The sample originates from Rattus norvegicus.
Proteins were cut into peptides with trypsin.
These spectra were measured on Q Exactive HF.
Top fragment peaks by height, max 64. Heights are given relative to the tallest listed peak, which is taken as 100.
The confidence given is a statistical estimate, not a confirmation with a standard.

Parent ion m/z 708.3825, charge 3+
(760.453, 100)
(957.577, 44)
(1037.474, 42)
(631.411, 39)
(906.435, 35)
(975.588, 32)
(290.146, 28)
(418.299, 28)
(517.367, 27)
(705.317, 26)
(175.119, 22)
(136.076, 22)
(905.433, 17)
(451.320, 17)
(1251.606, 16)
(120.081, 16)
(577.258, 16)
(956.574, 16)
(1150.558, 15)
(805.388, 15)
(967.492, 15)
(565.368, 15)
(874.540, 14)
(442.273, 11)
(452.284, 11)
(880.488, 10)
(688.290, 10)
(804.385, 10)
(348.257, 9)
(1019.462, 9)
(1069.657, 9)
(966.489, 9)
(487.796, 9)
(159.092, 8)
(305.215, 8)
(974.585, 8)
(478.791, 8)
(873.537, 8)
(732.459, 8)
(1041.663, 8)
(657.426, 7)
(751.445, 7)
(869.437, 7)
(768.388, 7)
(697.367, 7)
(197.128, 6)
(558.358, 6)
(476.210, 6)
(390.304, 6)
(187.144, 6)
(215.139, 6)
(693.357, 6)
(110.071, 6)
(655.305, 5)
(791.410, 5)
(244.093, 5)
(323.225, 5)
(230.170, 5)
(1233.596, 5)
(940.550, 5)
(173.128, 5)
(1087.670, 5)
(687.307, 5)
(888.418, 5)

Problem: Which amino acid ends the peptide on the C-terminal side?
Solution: R, arginine.

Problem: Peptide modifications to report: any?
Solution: The answer is yes: a TMTpro tag on the N-terminus.

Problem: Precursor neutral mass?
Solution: Neutral mass: 2122.126 Da; formula: (m/z − 1.00728) × 3.

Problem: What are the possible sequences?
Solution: (+304.21)-IVNELTLMTVQTADDR
Estimated confidence: 0.99

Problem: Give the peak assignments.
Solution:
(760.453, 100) b4
(957.577, 44) ?
(1037.474, 42) ?
(631.411, 39) b3
(906.435, 35) ?
(975.588, 32) ?
(290.146, 28) y2
(418.299, 28) b1
(517.367, 27) b2
(705.317, 26) y6
(175.119, 22) y1
(136.076, 22) ?
(905.433, 17) y8
(451.320, 17) ?
(1251.606, 16) ?
(120.081, 16) ?
(577.258, 16) y5
(956.574, 16) b6-H2O
(1150.558, 15) ?
(805.388, 15) ?
(967.492, 15) ?
(565.368, 15) ?
(874.540, 14) ?
(442.273, 11) ?
(452.284, 11) ?
(880.488, 10) ?
(688.290, 10) y6-NH3
(804.385, 10) y7
(348.257, 9) ?
(1019.462, 9) ?
(1069.657, 9) b7-H2O
(966.489, 9) ?
(487.796, 9) ?
(159.092, 8) ?
(305.215, 8) tag ion
(974.585, 8) b6
(478.791, 8) ?
(873.537, 8) b5
(732.459, 8) a4
(1041.663, 8) ?
(657.426, 7) ?
(751.445, 7) ?
(869.437, 7) ?
(768.388, 7) ?
(697.367, 7) ?
(197.128, 6) LT-H2O internal
(558.358, 6) ?
(476.210, 6) y4
(390.304, 6) a1
(187.144, 6) LT-CO internal
(215.139, 6) LT internal
(693.357, 6) ?
(110.071, 6) ?
(655.305, 5) ?
(791.410, 5) ?
(244.093, 5) NE internal
(323.225, 5) ?
(230.170, 5) ?
(1233.596, 5) ?
(940.550, 5) ?
(173.128, 5) ?
(1087.670, 5) b7
(687.307, 5) y6-H2O
(888.418, 5) ?

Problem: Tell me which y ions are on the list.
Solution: y1, y2, y4, y5, y6, y7 and y8.

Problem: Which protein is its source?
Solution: Type II inositol 1,4,5-trisphosphate 5-phosphatase (Inpp5b, D4A2N2), residues 808 to 823.